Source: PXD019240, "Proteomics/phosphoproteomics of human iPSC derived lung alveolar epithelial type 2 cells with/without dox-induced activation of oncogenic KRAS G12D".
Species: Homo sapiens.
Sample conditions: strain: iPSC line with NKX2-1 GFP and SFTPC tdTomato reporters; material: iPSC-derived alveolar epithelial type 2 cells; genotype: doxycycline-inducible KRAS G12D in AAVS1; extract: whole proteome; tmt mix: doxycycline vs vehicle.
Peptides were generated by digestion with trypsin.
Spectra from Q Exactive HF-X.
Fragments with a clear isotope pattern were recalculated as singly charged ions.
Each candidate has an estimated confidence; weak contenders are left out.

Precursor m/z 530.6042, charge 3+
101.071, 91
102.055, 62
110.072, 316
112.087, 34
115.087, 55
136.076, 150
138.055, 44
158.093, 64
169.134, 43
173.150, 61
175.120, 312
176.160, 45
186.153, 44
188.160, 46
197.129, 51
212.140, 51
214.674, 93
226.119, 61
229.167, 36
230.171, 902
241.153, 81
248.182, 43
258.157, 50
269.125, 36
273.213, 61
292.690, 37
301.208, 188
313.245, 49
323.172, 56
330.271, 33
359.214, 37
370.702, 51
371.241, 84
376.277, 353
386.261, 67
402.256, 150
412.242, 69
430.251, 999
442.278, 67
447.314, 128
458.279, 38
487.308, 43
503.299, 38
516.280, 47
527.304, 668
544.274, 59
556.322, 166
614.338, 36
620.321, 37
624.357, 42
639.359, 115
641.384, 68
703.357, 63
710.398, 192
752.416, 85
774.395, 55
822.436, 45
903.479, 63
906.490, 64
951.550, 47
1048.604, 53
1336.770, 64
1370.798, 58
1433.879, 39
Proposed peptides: {"(+229.16)-AEPPQAM(+15.99)NALM(+15.99)R": "confident, 99%"}
Precursor error: +0.2 ppm
Bonds covered: 7 of 11
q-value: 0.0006
From protein: Interleukin enhancer-binding factor 3 (ILF3, Q12906)
Order not shown by the fragments: A6-M7, N8-M11
Fragment assignments: 430.251 is b2 | 230.171 is intact tag | 527.304 is b3 | 175.120 is y1 | 301.208 is b1 | 556.322 is y5-CH4SO | 402.256 is a2 | 101.071 is imm. Q | 752.416 is b5 | 371.241 is y3-CH4SO | 412.242 is b2-H2O | 442.278 is y4-CH4SO | 158.093 is y1-NH3 | 906.490 is b7-CH4SO | 703.357 is y6-CH4SO | 102.055 is imm. E | 273.213 is a1 | 323.172 is internal PPQ | 774.395 is y7-CH4SO | 258.157 is y2-CH4SO | 624.357 is b4 | 620.321 is y5 | 112.087 is imm. R-NH3